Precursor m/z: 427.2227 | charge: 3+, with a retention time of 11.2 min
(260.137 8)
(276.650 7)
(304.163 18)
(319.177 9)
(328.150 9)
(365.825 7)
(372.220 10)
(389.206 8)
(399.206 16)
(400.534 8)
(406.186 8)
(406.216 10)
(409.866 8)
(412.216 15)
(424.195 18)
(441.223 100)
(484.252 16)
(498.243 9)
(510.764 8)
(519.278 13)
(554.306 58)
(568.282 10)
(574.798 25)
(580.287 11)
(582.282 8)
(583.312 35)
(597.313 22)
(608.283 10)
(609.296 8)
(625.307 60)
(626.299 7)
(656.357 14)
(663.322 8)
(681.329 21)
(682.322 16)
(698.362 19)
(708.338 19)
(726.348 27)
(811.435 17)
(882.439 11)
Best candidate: [+57.0215]-GQRPETLHER
Match confidence: 85%
Calculated mass: 1278.6429 Da
Explained intensity: 69%
Protein: Sigma intracellular receptor 2 (TMEM97, Q5BJF2)
Location: 131-140
Organism: Homo sapiens
Residues whose order the peaks leave open: P4-E5, E9-R10
Peak annotations:
441.22 → y3
625.31 → b5
554.31 → y4
583.31 → y9^2+
726.35 → b6
574.80 → y9-17^2+
597.31 → a5
698.36 → a6
708.34 → b6-18
424.20 → y3-17
304.16 → y2
484.25 → internal-RPET
399.21 → b3
519.28 → y8^2+
608.28 → b5-17
319.18 → y5-18^2+
328.15 → internal-PET
510.76 → y8-17^2+
389.21 → y9^3+

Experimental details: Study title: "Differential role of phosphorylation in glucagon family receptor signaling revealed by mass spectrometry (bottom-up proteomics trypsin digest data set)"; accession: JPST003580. Biological source: Homo sapiens. Conditions of this sample: strain: FreeStyle 293-F; material: cells; treatment: glucagon (1-29); dose: 1 µM; time: 10 min. Proteins were cut into peptides with trypsin.